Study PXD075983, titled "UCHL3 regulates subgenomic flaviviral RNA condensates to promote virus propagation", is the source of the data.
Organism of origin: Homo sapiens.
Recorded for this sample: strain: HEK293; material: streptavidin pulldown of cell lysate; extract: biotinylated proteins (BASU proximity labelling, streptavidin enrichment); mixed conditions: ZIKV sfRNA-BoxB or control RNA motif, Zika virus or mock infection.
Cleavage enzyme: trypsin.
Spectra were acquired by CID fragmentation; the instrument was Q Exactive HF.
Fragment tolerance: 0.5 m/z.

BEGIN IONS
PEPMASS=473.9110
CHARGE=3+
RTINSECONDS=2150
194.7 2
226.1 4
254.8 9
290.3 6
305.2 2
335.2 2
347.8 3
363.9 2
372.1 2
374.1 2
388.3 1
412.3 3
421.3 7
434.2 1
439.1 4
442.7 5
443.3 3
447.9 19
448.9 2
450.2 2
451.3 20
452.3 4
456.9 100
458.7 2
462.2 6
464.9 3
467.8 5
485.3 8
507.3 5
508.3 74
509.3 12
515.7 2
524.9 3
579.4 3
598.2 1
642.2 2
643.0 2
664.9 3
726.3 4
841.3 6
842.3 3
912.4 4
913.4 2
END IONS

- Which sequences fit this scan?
  SFHPEQDAGK(+304.21)
Match probability: 99%

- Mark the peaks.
  m/z 456.9: b8++
m/z 508.3: y2+
m/z 451.3: y1+
m/z 447.9: b8-H2O++
m/z 509.3: y2+ M+1
m/z 254.8: y2++
m/z 485.3: b9++
m/z 421.3: b7++
m/z 290.3: y3++
m/z 841.3: b7+
m/z 912.4: b8+
m/z 452.3: y1+ M+1
m/z 726.3: b6+
m/z 347.8: y4++
m/z 842.3: b7+ M+1
m/z 579.4: y3+
m/z 524.9: y7++
m/z 372.1: b3+
m/z 913.4: b8+ M+1

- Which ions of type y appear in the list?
  y1, y2, y3, y4 and y7.

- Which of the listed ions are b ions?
  b3, b6, b7, b8 and b9.

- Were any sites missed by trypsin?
  None were missed.